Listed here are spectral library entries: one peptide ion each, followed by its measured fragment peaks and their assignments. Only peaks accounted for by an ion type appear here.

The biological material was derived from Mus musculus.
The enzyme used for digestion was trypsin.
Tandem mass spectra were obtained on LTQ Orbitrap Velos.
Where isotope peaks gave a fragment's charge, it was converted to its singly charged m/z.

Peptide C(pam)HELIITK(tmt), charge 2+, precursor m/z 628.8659
102.056, 2 (Imm-E)
110.072, 18 (Imm-H)
147.060, 9 (a1)
227.177, 2 (int LI)
230.172, 21 (intact tag)
243.136, 5 (int EL)
249.100, 2 (int HE-H2O)
267.111, 13 (int HE)
284.120, 14 (a2)
312.115, 100 (b2)
356.223, 3 (int ELI)
362.185, 3 (int HEL-H2O)
376.279, 22 (y1)
380.196, 5 (int HEL)
413.165, 2 (a3)
423.146, 2 (b3-H2O)
441.159, 65 (b3)
477.327, 46 (y2)
526.248, 4 (a4)
541.848, 5 (y7^2+)
554.245, 22 (b4)
590.413, 67 (y3)
639.332, 3 (a5)
667.326, 5 (b5)
703.498, 42 (y4)
816.585, 35 (y5)
927.608, 4 (y6-H2O)
945.627, 33 (y6)
Estimated probability: 99%